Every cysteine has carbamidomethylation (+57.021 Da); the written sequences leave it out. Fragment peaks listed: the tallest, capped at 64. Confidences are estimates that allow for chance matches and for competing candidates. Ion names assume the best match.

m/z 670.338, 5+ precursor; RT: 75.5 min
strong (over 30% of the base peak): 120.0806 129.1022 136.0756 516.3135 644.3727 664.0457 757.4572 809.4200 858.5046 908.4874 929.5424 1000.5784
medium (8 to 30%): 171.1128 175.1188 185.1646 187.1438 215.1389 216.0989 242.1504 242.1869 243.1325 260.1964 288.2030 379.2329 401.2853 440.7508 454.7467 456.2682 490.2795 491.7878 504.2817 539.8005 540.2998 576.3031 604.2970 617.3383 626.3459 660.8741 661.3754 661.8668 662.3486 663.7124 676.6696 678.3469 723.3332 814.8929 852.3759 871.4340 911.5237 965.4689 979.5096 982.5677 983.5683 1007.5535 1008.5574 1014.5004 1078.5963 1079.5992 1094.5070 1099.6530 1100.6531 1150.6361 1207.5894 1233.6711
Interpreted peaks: y2+ +LK = 260.1964, y5+ +NSD = 576.3031, y6+ +M(+15.99) = 723.3332, y7+ +E = 852.3759, y8+ +L = 965.4689, y9+ +E = 1094.5070, y10+ +L = 1207.5894, y10++ = 604.2970, b12++ = 678.3469, b15++ +ESG = 814.8929, b16++ +I = 871.4340, b19++ +SQA = 1014.5004, b19+++ = 676.6696, y1-H2O+ = 129.1022, y2-H2O+ = 242.1869, a2+ = 185.1646, imm. F = 120.0806
Match: IVKPN(+0.98)GEKPDEFESGISQALLELEM(+15.99)NSDLK
Est. probability: 55%
Precursor neutral mass: 3346.654 Da

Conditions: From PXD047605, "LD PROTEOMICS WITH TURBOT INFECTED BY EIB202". This one is from Scophthalmus maximus. Liver homogenised in sucrose buffer, lipid droplets purified by ultracentrifugation and washing, proteins extracted; 4D label-free LC-MS/MS on Q Exactive HF. Sample conditions: material: liver lipid droplets; time: 48 hours post-injection; treatment: PBS injection (control). Digestion of the proteins employed trypsin. Data were collected with HCD fragmentation on Q Exactive HF.